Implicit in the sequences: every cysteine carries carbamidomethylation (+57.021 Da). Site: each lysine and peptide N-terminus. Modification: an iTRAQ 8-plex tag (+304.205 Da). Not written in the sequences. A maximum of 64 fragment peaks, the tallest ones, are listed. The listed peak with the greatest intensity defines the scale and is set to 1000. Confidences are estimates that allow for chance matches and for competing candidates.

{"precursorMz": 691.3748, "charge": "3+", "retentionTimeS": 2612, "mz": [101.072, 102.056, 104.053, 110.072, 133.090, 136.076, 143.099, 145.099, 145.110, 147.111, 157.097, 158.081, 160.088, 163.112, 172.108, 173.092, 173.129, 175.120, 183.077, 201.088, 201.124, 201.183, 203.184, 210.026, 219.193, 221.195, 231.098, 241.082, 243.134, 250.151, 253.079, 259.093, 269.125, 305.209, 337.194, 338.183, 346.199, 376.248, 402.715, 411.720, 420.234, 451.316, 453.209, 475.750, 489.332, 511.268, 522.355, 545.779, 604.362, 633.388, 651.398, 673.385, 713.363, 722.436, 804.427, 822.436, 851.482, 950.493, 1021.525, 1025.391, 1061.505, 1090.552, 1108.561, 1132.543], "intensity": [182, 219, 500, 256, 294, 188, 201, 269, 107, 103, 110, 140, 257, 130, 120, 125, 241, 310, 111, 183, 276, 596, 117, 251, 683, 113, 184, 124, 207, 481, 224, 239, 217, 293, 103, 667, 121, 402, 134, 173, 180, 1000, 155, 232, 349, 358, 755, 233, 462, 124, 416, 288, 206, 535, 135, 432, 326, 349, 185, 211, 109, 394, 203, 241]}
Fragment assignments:
- 451.316: y1 +K
- 522.355: y2 +A
- 651.398: y3 +E
- 722.436: y4 +A
- 851.482: y5 +E
- 376.248: b1 +A
- 489.332: b2 +I
- 604.362: b3 +D
- 822.436: b5 +SM
- 950.493: b6 +Q
- 1021.525: b7 +A
- 1108.561: b8 +S
- 633.388: y3-H2O
- 673.385: b4-H2O
- 804.427: b5-H2O
- 1090.552: b8-H2O
- 101.072: immonium Q
- 102.056: immonium E
- 104.053: immonium M
Top hit: AIDSMQASLEAEAK
Est. probability: 0.85
Runners-up: AVESMQASLEAEAK, probability 0.10
Modifications: only the fixed ones
Calculated monoisotopic mass: 2071.1081 Da
Intensity explained: 41%
Cleavages seen: 12 of 13
Precursor neutral mass: 2071.103 Da
Stretches of unproven order: S4-M5

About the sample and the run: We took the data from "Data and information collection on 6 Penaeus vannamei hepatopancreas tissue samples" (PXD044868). Source species: Penaeus vannamei. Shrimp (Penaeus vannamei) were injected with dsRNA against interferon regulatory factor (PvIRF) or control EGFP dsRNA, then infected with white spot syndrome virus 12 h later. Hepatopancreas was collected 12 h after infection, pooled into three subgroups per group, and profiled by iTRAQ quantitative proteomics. Sample details: material: hepatopancreas; treatment: white spot syndrome virus infection; time: 12 h post infection. Peptides were generated by digestion with trypsin. Spectra were acquired on Q Exactive HF.